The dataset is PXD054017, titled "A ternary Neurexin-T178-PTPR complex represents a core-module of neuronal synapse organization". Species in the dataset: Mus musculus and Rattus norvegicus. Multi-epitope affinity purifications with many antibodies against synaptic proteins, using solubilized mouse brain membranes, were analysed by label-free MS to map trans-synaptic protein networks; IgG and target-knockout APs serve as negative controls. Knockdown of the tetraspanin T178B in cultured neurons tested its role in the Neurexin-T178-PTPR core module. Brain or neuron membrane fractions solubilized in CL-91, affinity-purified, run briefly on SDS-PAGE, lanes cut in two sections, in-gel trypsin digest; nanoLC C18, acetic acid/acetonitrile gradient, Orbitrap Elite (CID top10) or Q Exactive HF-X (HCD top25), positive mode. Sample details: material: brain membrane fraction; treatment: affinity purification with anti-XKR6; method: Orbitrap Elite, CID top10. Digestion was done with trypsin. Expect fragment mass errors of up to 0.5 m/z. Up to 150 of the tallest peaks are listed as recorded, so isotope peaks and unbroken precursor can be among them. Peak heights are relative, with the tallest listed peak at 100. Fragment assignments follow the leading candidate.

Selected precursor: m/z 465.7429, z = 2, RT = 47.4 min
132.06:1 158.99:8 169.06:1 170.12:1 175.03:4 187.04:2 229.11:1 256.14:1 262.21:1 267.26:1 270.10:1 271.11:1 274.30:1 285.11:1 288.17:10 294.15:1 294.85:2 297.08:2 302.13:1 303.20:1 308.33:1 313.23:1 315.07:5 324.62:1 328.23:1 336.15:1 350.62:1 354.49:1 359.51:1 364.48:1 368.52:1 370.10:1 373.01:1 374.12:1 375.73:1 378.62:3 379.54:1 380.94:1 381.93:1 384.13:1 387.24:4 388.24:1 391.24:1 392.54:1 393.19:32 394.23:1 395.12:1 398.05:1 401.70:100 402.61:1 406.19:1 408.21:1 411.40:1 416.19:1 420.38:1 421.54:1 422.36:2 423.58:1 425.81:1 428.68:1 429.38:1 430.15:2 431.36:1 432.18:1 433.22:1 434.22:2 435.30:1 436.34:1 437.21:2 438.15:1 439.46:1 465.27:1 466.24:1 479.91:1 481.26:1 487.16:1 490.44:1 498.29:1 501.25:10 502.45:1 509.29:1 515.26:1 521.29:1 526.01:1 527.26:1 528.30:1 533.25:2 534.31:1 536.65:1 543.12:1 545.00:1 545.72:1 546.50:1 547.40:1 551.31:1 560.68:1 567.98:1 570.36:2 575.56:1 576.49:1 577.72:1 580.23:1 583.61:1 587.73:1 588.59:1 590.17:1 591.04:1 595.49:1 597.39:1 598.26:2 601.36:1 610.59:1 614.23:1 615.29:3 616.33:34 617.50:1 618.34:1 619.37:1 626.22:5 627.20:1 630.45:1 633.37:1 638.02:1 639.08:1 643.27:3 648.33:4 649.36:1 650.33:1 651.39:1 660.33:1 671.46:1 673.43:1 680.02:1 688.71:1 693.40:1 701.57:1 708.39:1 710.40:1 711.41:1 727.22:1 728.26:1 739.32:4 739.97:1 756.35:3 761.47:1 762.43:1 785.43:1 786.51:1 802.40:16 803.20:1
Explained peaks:
mz,ion
175.03,y(1) +R
288.17,y(2) +L
387.24,y(3) +V
501.25,y(4) +N
616.33,y(5) +S(+27.99)
802.40,y(6) +W
401.70,y(6)^2+
315.07,b(3) +GAW
643.27,b(6) +S(+27.99)NV
756.35,b(7) +L
297.08,b(3)-H2O
626.22,b(6)-NH3
739.32,b(7)-NH3
615.29,a(6)
158.99,imm(W)
388.24,y(3) M+1
502.45,y(4) M+1
617.50,y(5) M+1
627.20,b(6)-NH3 M+1
803.20,y(6) M+1
Best match: GAWS(+27.99)NVLR
Est. probability: 90%
Mods: formylation on S4
Matched intensity: 63%
Bond coverage: 6 of 7
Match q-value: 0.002
Residues whose order the peaks leave open: G1-A2